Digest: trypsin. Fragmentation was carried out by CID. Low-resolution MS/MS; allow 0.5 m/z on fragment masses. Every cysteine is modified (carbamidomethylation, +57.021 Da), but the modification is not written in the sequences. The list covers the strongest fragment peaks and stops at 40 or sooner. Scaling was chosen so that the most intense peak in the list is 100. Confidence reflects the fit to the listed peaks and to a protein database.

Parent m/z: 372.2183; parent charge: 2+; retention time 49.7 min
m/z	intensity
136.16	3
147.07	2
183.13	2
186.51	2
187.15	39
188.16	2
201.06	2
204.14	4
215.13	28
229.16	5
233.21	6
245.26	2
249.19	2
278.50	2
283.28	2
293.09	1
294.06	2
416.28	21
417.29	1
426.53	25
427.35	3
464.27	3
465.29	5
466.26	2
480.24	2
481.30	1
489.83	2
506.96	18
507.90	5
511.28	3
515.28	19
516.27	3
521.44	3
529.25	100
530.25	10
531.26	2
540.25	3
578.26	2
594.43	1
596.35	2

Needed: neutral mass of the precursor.
742.422 Da, the result of (m/z minus 1.00728) times 2.

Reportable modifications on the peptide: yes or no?
No modification to report.

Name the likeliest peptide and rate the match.
TILPDGK
Assignment confidence: 85%
Alternative assignments: none close

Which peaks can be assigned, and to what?
y1	147.07
a2	187.15
y2	204.14
b2	215.13
y4	416.28
y4 iso1	417.29
y5-H2O	511.28
y5	529.25
y5 iso1	530.25
b5	540.25

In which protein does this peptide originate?
Penicillin-binding protein 1A (B9G79_17495, A0A1Z3NCN7, Bdellovibrio bacteriovorus), residues 347 to 353 (not unique: other genes encoding it, 2).

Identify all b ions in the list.
b2 and b5.